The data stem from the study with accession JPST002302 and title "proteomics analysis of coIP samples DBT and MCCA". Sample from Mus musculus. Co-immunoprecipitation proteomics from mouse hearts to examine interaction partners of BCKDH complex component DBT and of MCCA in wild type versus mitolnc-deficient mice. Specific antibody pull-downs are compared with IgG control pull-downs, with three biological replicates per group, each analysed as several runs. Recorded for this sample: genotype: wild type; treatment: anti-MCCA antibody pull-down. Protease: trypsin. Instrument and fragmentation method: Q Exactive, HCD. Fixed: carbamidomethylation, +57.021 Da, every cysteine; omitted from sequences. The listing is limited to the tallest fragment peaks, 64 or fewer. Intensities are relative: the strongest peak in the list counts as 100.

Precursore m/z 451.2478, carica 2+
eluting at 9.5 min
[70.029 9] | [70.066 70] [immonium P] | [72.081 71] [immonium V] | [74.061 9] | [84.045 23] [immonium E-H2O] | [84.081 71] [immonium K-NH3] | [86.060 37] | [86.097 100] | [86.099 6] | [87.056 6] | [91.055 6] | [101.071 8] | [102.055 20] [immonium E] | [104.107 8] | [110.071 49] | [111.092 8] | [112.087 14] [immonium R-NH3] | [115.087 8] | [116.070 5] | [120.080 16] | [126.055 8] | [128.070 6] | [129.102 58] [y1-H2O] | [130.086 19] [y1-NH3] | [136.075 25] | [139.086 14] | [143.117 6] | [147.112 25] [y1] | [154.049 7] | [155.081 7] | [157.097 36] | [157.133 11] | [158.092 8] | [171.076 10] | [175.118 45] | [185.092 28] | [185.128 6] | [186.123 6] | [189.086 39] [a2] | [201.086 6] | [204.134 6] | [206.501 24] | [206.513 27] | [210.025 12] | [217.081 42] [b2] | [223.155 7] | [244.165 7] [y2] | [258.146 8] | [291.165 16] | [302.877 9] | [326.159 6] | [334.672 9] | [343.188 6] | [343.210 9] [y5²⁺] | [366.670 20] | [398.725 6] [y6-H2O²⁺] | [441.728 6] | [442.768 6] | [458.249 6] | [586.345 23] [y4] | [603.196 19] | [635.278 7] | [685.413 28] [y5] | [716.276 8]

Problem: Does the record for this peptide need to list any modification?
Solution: No.

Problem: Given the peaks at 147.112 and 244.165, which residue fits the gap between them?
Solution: Observed 97.053, residue mass 97.053, matched to proline (P).

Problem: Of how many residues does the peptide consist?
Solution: Length: 7 residues.

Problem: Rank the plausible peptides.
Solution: {"SEVWRPK": "90%"}

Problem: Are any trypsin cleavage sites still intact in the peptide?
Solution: Count: 0.